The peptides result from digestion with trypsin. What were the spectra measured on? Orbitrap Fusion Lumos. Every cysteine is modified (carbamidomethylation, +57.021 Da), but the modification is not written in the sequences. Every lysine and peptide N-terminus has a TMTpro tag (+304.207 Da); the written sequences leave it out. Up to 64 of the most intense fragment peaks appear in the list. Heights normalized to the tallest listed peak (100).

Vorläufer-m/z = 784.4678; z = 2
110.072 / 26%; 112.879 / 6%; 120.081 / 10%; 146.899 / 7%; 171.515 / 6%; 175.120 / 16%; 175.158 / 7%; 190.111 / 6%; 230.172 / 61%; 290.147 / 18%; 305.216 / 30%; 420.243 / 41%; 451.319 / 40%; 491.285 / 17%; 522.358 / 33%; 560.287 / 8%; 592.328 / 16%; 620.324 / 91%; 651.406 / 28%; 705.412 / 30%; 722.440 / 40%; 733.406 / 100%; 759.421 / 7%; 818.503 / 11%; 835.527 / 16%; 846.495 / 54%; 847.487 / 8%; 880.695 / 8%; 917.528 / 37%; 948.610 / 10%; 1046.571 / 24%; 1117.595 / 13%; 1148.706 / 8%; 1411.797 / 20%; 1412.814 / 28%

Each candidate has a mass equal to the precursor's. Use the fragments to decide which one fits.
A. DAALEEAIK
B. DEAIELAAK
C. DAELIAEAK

Choice C (DAELIAEAK). The matched b and y ions number 5 for A, 10 for B and 15 for C.

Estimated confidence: 99%
Explained peaks: {"305.22": "whole tag", "420.24": "b1", "451.32": "y1", "491.29": "b2", "522.36": "y2", "592.33": "a3", "620.32": "b3", "651.41": "y3", "705.41": "y4-NH3", "722.44": "y4", "733.41": "b4", "818.50": "y5-NH3", "835.53": "y5", "846.50": "b5", "917.53": "b6", "948.61": "y6", "1046.57": "b7", "1117.60": "b8", "1148.71": "y8"}